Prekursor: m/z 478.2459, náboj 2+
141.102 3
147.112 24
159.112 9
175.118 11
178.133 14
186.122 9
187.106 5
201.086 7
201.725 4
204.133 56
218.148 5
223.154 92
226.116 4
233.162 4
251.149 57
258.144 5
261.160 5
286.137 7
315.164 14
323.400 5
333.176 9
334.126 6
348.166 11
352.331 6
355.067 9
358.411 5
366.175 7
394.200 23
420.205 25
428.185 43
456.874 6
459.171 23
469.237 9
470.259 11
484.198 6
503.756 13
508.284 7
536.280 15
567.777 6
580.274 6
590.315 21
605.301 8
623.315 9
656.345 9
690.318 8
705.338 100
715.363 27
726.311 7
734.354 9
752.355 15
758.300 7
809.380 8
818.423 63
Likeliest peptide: HIDGLSEGK
Estimated confidence: secure, 99%
Modified residues: none | Precursor mass error: +0.2 ppm | Cleavages seen: 7 of 8 | Stretches of unproven order: G4-L5
Fragment ions:
141.102 3 = ?
147.112 24 = y1
159.112 9 = ?
175.118 11 = ?
178.133 14 = ?
186.122 9 = y2-H2O
187.106 5 = y2-NH3
201.086 7 = ?
201.725 4 = ?
204.133 56 = y2
218.148 5 = ?
223.154 92 = a2
226.116 4 = ?
233.162 4 = ?
251.149 57 = b2
258.144 5 = y5-H2O++
261.160 5 = ?
286.137 7 = int(IDG)
315.164 14 = y3-H2O
323.400 5 = ?
333.176 9 = y3
334.126 6 = ?
348.166 11 = b3-H2O
352.331 6 = ?
355.067 9 = ?
358.411 5 = ?
366.175 7 = b3
394.200 23 = ?
420.205 25 = y4
428.185 43 = ?
456.874 6 = ?
459.171 23 = ?
469.237 9 = precursor-H2O++
470.259 11 = ?
484.198 6 = ?
503.756 13 = ?
508.284 7 = a5
536.280 15 = b5
567.777 6 = ?
580.274 6 = ?
590.315 21 = y6
605.301 8 = b6-H2O
623.315 9 = b6
656.345 9 = ?
690.318 8 = ?
705.338 100 = y7
715.363 27 = ?
726.311 7 = ?
734.354 9 = b7-H2O
752.355 15 = b7
758.300 7 = ?
809.380 8 = b8
818.423 63 = y8

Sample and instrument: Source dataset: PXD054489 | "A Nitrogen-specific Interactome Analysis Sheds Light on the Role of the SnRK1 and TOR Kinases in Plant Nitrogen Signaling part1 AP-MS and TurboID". This one is from Arabidopsis thaliana. Sample conditions: strain: PSB-D cell culture; material: cell suspension culture cells. Proteins were cut into peptides with trypsin. Instrument: Q Exactive.